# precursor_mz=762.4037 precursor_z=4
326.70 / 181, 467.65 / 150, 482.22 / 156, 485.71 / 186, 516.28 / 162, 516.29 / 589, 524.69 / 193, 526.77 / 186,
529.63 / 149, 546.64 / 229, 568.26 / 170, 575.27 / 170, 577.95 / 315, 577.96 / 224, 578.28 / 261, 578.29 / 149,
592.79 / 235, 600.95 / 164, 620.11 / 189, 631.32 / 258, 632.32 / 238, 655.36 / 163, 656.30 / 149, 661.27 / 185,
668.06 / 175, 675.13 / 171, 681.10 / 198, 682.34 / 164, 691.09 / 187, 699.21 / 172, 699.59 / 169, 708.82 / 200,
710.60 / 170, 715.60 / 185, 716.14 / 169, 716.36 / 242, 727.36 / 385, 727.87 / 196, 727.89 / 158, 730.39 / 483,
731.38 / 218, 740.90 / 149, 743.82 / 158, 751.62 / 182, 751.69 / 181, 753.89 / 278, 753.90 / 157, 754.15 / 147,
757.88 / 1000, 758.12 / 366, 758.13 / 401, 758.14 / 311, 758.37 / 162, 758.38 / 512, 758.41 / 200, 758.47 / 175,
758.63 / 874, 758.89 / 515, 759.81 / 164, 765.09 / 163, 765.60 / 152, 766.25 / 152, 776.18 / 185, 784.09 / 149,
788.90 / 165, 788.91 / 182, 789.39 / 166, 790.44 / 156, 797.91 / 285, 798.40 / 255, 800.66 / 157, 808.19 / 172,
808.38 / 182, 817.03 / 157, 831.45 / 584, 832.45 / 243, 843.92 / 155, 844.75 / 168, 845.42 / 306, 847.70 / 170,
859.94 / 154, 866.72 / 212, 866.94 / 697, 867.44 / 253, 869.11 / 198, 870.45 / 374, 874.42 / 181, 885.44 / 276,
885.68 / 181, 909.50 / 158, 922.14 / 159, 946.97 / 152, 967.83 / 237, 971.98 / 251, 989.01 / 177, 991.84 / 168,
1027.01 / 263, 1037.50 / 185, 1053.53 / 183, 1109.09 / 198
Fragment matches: 516.29: y(5); 577.95: y(16)³⁺; 631.32: y(6); 699.21: b(7); 727.36: b(14)²⁺; 730.39: y(7); 731.38: y(7) 13C; 757.88: prec-H2O⁴⁺; 797.91: y(15)²⁺; 831.45: y(8); 832.45: y(8) 13C; 843.92: b(16)²⁺; 866.94: y(16)²⁺
Putative peptide: EGVGVEKGLMTTIHAYTATQKTVDGPSKK, probability 0.90
PTMs: none; Monoisotopic mass: 3045.5805 Da; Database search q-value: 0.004; Protein match: Glyceraldehyde-3-phosphate dehydrogenase (gapC, Q43311); Position in protein: 181-209; Stretches of unproven order: E1-K7, G8-I13, A15-Y16, T17-K21, G25-K29

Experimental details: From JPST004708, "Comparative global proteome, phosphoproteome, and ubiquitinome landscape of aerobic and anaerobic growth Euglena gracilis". The material is from Euglena gracilis. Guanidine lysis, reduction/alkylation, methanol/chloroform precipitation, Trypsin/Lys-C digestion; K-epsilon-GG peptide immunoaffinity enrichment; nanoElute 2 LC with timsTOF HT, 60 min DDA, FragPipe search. Recorded for this sample: strain: NIES-48; material: cells; treatment: aerobic; medium: nitrogen-free modified Cramer-Myers medium pH 3.5; extract: K-epsilon-GG ubiquitin remnant peptide enrichment; method: timsTOF HT, 60 min gradient, DDA. Protein digestion was performed with trypsin. Fragment m/z values are accurate only to about 0.5.